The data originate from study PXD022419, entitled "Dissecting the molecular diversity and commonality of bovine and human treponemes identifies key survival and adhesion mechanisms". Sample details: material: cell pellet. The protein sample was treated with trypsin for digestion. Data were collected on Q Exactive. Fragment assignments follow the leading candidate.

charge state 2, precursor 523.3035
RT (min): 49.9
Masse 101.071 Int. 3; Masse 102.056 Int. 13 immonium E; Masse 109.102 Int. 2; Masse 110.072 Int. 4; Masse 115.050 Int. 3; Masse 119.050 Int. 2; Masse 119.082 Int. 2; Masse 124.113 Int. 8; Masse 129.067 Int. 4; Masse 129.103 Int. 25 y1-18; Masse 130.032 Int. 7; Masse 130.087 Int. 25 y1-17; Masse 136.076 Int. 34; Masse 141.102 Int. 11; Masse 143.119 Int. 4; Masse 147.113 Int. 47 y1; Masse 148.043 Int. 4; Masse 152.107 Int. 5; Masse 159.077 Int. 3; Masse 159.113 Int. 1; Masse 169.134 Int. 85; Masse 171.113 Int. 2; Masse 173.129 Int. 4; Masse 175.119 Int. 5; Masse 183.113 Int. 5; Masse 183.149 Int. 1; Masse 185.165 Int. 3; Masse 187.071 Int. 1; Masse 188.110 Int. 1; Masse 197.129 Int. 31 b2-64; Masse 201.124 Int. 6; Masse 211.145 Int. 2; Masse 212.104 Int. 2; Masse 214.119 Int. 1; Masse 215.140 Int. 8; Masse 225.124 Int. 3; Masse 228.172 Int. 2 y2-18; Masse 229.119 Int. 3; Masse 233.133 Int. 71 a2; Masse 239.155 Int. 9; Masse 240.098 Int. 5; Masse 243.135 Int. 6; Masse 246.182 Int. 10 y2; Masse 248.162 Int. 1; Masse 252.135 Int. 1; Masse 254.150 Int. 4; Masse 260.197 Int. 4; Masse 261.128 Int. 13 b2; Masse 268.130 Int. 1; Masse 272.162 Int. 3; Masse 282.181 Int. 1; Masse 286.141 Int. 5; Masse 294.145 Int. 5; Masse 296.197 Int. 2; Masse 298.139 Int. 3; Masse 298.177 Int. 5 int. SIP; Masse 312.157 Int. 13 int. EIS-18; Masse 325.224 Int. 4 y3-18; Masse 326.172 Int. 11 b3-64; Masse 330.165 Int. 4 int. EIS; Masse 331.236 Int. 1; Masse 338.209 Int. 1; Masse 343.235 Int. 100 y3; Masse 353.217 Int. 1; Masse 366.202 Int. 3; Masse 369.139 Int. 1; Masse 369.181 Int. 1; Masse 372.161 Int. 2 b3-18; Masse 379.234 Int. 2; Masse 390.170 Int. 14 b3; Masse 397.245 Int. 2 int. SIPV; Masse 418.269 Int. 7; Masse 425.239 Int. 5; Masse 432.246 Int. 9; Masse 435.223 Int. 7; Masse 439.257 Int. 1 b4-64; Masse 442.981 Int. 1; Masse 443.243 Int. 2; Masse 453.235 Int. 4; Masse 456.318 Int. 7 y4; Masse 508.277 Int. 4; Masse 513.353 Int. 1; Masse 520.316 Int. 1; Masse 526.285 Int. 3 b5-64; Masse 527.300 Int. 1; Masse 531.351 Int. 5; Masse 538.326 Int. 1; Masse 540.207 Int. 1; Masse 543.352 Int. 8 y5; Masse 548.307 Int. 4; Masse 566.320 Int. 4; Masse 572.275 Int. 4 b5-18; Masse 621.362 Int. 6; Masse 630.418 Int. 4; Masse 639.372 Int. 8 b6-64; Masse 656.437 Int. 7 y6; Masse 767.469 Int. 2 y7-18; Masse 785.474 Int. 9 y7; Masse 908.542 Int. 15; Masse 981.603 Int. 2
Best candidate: M(ox)IEISIPVK
How sure: very high
Precursor mass error: +3.4 ppm
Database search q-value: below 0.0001